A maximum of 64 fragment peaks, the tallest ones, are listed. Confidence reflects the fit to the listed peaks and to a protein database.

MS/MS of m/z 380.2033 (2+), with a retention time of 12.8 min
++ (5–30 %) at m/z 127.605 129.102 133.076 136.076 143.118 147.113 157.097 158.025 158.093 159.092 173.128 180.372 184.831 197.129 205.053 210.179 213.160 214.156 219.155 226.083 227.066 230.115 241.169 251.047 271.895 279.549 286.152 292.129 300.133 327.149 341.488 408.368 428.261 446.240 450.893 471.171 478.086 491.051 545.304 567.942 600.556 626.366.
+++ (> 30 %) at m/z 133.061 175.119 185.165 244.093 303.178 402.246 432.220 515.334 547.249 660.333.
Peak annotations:
547.249	y5
185.165	a2
660.333	y6
432.220	y4
175.119	y1
303.178	y3
213.160	b2
286.152	y3-NH3
158.093	y1-NH3
Proposed peptide: VLDEAGR
Posterior probability: 99%
Monoisotopic mass: 758.3923 Da
Precursor error: -0.3 ppm
Backbone bonds with an ion: 5 of 6

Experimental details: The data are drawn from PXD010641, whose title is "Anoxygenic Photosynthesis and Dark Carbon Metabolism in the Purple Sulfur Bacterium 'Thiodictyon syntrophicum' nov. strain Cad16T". The sample was taken from Candidatus Thiodictyon syntrophicum str. Cad16. The sample: strain: Cad16T; genome: GCA_002813775.1; material: cells from in situ dialysis bag culture; medium: autotrophic Pfennig's medium II; setting: Lake Cadagno chemocline, in situ. Proteins were digested with trypsin. The fragmentation method was HCD, and the measurements were made on Q Exactive.